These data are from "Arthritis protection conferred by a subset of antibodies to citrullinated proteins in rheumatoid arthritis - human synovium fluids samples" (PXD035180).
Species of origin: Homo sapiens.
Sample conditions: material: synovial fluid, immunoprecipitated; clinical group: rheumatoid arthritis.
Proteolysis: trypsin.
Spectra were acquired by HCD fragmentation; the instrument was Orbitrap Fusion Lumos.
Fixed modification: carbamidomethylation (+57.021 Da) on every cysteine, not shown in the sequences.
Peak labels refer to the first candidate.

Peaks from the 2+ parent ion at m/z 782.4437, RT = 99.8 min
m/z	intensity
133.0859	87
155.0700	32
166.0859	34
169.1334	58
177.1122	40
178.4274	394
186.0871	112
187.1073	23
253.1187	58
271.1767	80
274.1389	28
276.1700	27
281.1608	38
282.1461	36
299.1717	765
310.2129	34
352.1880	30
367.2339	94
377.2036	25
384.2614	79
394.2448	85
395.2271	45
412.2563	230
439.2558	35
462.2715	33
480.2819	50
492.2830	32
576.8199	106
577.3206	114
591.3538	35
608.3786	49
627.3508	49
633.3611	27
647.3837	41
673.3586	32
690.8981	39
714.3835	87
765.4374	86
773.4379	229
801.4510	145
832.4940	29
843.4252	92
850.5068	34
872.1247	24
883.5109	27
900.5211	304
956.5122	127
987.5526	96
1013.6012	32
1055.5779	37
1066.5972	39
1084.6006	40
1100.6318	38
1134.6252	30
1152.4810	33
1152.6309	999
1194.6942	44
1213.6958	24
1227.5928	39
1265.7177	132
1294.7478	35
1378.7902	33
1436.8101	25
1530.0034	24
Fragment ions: y1 at 166.09, b2 at 186.09, internal VS at 187.11, y2 at 253.12, a3 at 271.18, internal FK at 276.17, b3-H2O at 281.16, b3-NH3 at 282.15, b3 at 299.17, internal LPV at 310.21, y3 at 352.19, a4 at 384.26, b4-H2O at 394.24, b4-NH3 at 395.23, b4 at 412.26, internal PVLE at 439.26, y4-H2O at 462.27, y4 at 480.28, b5-NH3 at 492.28, y10 2+ at 576.82, y10 2+ isotope at 577.32, b6-NH3 at 591.35, b6 at 608.38, y5 at 627.35, y11 2+ at 633.36, b12-H2O 2+ at 647.38, internal PVLESF at 673.36, b13-H2O 2+ at 690.90, y6 at 714.38, parent-H2O 2+ at 773.44, b8-H2O at 832.49, y7 at 843.43, b8 at 850.51, y8 at 956.51, y9 at 1055.58, b10-H2O at 1066.60, b10 at 1084.60, y10-H2O at 1134.63, y10 at 1152.63, b11-H2O at 1194.69, y11 at 1265.72, b12-NH3 at 1294.75, y12 at 1378.79
Suggested sequence: QGLLPVLESFKVSF (prob. 99%)
Elemental formula: C75H118N16O20
Calculated mass: 1562.8708 Da
Share of listed intensity explained: 72%
Protein match: Apolipoprotein A-I (APOA1, P02647)
Organism: Homo sapiens
Observed mass: 1562.873 Da
Termini: one end was not made by the enzyme